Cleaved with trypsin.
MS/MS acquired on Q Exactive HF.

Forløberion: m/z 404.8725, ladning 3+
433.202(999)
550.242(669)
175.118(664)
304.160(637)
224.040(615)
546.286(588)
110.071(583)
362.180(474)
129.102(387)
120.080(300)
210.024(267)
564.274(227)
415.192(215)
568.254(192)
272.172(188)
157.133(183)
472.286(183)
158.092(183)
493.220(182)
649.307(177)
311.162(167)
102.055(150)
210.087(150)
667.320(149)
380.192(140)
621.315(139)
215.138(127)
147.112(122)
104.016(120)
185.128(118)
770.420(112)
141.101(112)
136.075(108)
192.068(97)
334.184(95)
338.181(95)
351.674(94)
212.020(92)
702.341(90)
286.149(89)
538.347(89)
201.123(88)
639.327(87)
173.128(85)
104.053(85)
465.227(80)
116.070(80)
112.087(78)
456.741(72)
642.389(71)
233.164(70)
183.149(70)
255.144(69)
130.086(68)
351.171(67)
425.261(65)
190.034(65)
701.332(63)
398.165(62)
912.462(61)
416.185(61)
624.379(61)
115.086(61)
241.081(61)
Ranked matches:
- ELHMGVLEER (very strong, 99%)
PTMs: none | Calculated monoisotopic mass: 1211.5969 Da | Error: -1.0 ppm | Backbone bonds with an ion: 6 of 9 | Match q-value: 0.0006 | Order not fixed by the main ion series: E1-H3, M4-G5
Ions assigned: 433.202: y3; 550.242: b5-H2O; 175.118: y1; 304.160: y2; 546.286: y4; 110.071: imm(H); 362.180: b3-H2O; 415.192: y3-H2O; 568.254: b5; 158.092: y1-NH3; 493.220: b4-H2O; 649.307: b6-H2O; 102.055: a1; 667.320: b6; 380.192: b3; 215.138: a2; 286.149: y2-H2O; 639.327: a6; 104.053: imm(M); 112.087: imm(R-NH3)